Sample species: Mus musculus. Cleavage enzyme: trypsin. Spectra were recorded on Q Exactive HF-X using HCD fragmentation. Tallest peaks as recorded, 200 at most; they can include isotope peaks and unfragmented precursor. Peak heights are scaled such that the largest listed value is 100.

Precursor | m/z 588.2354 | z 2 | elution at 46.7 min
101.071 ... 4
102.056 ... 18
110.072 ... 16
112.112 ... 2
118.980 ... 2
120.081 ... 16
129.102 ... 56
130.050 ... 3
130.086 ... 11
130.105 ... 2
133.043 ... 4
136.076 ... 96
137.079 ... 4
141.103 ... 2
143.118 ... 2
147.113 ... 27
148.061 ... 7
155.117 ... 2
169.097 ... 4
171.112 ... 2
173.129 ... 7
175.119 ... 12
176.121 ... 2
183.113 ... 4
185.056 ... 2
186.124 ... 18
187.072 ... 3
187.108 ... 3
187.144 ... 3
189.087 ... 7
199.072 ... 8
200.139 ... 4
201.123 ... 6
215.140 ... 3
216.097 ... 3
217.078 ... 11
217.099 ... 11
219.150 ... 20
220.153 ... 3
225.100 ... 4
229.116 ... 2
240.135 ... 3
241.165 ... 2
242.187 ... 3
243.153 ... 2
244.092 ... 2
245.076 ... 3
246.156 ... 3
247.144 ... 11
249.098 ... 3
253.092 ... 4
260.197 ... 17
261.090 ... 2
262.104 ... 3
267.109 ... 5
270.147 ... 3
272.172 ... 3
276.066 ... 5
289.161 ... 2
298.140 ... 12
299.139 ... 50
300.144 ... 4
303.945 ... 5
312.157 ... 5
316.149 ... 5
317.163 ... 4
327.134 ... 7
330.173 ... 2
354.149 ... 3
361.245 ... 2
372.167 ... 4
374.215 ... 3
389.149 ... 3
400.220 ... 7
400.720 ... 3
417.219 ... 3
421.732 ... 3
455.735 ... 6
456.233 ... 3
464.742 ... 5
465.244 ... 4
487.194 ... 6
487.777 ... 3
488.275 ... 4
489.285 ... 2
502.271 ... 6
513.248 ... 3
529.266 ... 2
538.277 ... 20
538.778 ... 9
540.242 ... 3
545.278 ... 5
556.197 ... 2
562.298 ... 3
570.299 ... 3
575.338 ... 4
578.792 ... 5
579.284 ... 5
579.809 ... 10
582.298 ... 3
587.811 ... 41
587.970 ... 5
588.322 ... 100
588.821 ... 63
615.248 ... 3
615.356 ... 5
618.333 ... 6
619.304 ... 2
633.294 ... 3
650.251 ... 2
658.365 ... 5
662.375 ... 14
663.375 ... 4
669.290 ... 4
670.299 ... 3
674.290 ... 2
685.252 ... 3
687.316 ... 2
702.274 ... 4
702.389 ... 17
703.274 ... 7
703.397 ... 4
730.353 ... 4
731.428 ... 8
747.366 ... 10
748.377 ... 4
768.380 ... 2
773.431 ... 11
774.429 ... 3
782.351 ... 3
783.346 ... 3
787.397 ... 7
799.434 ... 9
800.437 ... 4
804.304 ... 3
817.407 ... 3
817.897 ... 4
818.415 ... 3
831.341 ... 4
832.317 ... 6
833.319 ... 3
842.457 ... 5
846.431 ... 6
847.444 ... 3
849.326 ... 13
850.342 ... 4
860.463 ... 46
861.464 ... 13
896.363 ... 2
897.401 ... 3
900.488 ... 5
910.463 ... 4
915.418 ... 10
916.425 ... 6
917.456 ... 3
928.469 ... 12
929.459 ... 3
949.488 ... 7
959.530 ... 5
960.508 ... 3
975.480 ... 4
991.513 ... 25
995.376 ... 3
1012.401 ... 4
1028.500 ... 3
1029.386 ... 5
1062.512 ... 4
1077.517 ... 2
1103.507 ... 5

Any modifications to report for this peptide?
None to report.

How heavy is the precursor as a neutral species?
Result 1174.456 Da; calc: (m/z − 1.00728) × 2.

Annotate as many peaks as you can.
148.061: y1 +E | 262.104: y2 +N | 702.274: y6 | 1012.401: y8 +YF | 327.134: b2 +YY | 130.050: y1-H2O | 244.092: y2-H2O | 245.076: y2-NH3 | 832.317: y7-NH3 | 995.376: y8-NH3 | 896.363: b7-H2O | 299.139: a2 | 372.167: internal FSH | 487.194: internal FSHD | 102.056: immonium E | 110.072: immonium H | 120.081: immonium F | 136.076: immonium Y | 137.079: immonium Y 13C | 300.144: a2 13C | 833.319: y7-NH3 13C

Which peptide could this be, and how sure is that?
YYFSHDTNE - 99%
Likely co-fragmented peptide: DTVSASLQQAR, 2+, precursor 588.31. Ions: 175.119: y1 | 246.156: y2 | 316.149: b3 | 374.215: y3 | 502.271: y4 | 615.356: y5 | 702.389: y6 | 773.431: y7 | 860.463: y8 | 959.530: y9